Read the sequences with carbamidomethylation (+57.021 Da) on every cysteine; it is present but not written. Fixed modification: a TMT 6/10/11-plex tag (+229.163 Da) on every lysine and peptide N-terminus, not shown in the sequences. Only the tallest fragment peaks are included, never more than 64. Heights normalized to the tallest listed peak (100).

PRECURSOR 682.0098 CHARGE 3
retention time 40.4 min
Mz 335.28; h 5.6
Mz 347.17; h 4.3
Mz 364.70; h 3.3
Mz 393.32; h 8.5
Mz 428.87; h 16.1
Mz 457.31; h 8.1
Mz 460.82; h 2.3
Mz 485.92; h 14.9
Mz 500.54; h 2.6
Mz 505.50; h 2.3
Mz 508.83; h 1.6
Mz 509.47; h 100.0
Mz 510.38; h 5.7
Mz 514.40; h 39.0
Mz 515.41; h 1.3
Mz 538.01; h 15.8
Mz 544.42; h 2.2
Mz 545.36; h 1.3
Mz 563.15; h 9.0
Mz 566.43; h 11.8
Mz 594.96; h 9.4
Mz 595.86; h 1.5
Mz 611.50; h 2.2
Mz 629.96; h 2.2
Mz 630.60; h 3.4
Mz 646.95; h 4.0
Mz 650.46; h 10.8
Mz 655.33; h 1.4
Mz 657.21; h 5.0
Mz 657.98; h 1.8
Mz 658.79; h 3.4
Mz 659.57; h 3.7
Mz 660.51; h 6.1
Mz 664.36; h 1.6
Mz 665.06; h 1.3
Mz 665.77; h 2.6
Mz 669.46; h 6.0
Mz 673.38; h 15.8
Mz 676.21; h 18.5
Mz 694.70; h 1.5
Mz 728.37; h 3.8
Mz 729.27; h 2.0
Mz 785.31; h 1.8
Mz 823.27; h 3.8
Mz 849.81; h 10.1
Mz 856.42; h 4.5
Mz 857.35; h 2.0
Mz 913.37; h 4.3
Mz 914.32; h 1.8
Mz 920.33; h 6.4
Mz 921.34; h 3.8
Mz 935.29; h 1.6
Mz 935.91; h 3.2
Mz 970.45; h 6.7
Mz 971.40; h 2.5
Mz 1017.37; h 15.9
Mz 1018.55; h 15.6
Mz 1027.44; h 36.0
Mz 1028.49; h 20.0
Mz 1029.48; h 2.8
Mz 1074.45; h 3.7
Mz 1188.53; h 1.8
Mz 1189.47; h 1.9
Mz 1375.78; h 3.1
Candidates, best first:
* AGGGGGAAGAGGGPPPGPPGAGDR (0.90)
Modified residues: only the fixed ones | Backbone bonds with an ion: 11 of 23 | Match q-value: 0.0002 | Cleavage: one end was not made by the enzyme | Order not shown by the fragments: A1-A7, P16-G17, P18-A21, G22-R24
Ions assigned:
| m/z | ion |
|---|---|
| 509.47 | y11++ |
| 514.40 | b13++ |
| 1027.44 | b13 |
| 1028.49 | b13 isotope |
| 676.21 | prec-H2O+++ |
| 428.87 | b10++ |
| 1017.37 | y11 |
| 538.01 | y12++ |
| 485.92 | b12++ |
| 566.43 | y13++ |
| 849.81 | b21++ |
| 594.96 | y14++ |
| 563.15 | b14++ |
| 393.32 | b9++ |
| 457.31 | b11++ |
| 970.45 | b12 |
| 920.33 | y10 |
| 335.28 | y7++ |
| 657.21 | b7 |
| 856.42 | b10 |
| 347.17 | y3 |
| 913.37 | b11 |
| 728.37 | b8 |
| 823.27 | y9 |
| 921.34 | y10 isotope |
| 1074.45 | y12 |
| 658.79 | y16++ |
| 971.40 | b12 isotope |
| 460.82 | y10++ |
| 857.35 | b10 isotope |
| 729.27 | b8 isotope |
| 1188.53 | y14 |
| 785.31 | b9 |
| 914.32 | b11 isotope |

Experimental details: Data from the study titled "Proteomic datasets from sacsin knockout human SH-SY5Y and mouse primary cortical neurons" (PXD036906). Sample: Mus musculus. The peptides come from proteins digested with trypsin. Spectra were acquired by CID fragmentation. MS2 resolution: low (0.5 m/z tolerance).